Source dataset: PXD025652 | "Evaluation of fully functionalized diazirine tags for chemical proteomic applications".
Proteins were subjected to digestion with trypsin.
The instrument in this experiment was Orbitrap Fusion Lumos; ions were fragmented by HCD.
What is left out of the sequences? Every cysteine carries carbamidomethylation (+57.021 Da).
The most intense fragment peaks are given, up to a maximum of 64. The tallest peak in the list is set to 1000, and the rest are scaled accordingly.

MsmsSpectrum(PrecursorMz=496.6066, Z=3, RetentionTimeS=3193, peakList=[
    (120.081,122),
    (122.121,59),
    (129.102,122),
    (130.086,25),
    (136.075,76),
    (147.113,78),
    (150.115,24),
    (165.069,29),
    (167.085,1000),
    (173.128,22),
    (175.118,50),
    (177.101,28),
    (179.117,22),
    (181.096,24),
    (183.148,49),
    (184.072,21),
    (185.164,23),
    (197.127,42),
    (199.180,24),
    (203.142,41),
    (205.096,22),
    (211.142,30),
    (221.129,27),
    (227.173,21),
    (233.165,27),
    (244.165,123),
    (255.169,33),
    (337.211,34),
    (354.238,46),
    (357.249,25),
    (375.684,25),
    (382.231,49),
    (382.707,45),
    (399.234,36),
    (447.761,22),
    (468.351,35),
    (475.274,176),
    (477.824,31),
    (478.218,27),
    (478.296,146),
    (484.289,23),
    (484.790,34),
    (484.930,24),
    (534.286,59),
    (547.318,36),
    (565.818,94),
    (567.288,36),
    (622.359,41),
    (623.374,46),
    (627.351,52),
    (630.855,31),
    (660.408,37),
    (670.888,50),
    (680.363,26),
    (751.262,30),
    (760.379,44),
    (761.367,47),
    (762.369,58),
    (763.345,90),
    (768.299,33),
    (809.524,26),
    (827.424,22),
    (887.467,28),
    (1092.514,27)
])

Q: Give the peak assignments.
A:
147.113: y1 +K
244.165: y2 +P
357.249: y3 +L
547.318: y4 +W[Trp->Kynurenin]
660.408: y5 +L
399.234: y6^2 +H
484.289: y8^2 +GL
565.818: y9^2 +Y
622.359: y10^2 +L
670.888: y11^2 +P
129.102: y1-18
130.086: y1-17
181.096: b2-64
627.351: b6-64
475.274: p-64^3
136.075: Y immonium

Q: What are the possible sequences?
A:
#1 M[Oxidation]PLYGLHLW[Trp->Kynurenin]LPK, 90%

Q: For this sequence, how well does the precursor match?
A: Theory gives m/z 496.6075; the error is then -1.8 ppm.

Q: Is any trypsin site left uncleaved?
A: No.

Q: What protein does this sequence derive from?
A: NADH-ubiquinone oxidoreductase chain 4 (MT-ND4, P03905), residues 207 to 218.